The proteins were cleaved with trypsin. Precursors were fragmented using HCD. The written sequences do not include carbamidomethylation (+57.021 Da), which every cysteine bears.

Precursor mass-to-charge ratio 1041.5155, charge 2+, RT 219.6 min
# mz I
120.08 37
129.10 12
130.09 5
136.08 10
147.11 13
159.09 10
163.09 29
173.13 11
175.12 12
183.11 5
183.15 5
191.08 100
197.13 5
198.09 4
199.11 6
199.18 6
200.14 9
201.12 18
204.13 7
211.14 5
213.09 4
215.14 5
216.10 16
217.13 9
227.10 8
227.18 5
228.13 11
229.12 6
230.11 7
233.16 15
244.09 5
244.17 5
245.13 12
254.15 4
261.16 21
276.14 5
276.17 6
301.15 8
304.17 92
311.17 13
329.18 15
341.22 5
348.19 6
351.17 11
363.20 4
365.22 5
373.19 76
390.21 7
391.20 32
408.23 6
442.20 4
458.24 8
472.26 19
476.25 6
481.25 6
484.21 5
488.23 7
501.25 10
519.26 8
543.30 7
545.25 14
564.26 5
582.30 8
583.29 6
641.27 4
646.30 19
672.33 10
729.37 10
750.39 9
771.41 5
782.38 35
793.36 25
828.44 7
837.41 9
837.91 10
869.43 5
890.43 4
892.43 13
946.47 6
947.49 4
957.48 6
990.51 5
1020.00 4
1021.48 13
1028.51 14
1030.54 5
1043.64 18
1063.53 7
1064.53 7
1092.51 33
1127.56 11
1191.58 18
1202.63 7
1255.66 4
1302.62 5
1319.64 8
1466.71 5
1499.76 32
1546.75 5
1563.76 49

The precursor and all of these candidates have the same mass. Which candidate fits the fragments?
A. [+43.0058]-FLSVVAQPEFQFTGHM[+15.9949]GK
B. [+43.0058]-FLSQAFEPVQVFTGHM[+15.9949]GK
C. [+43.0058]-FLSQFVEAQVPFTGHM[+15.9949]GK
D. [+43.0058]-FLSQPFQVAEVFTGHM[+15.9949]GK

D ([+43.0058]-FLSQPFQVAEVFTGHM[+15.9949]GK).

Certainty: probable
Annotated peaks: 147.11 (y1), 204.13 (y2), 351.17 (y3), 488.23 (y4), 545.25 (y5), 646.30 (y6), 793.36 (y7), 892.43 (y8), 1021.48 (y9), 1092.51 (y10), 1191.58 (y11), 1319.64 (y12), 1466.71 (y13), 1563.76 (y14), 782.38 (y14 2+), 946.47 (y17 2+), 191.08 (b1), 304.17 (b2), 391.20 (b3), 519.26 (b4), 990.51 (b8), 129.10 (y1-H2O), 130.09 (y1-NH3), 481.25 (y5-CH4SO), 582.30 (y6-CH4SO), 729.37 (y7-CH4SO), 828.44 (y8-CH4SO), 957.48 (y9-CH4SO), 1028.51 (y10-CH4SO), 1302.62 (y12-NH3), 1499.76 (y14-CH4SO), 750.39 (y14-CH4SO 2+), 837.41 (y15-H2O 2+), 837.91 (y15-NH3 2+), 373.19 (b3-H2O), 501.25 (b4-H2O), 163.09 (a1), 276.17 (a2), 363.20 (a3), 173.13 (int(LS-CO)), 183.11 (int(LS-H2O)), 198.09 (int(SQ-H2O)), 200.14 (int(QV-CO)), 201.12 (int(LS)), 216.10 (int(SQ)), 217.13 (int(PF-CO)), 228.13 (int(QV)), 229.12 (int(EV)), 245.13 (int(PF)), 311.17 (int(LSQ-H2O)), 329.18 (int(LSQ)), 348.19 (int(VFT)), 472.26 (int(PFQV)), 672.33 (int(PFQVAE)), 120.08 (Imm-F)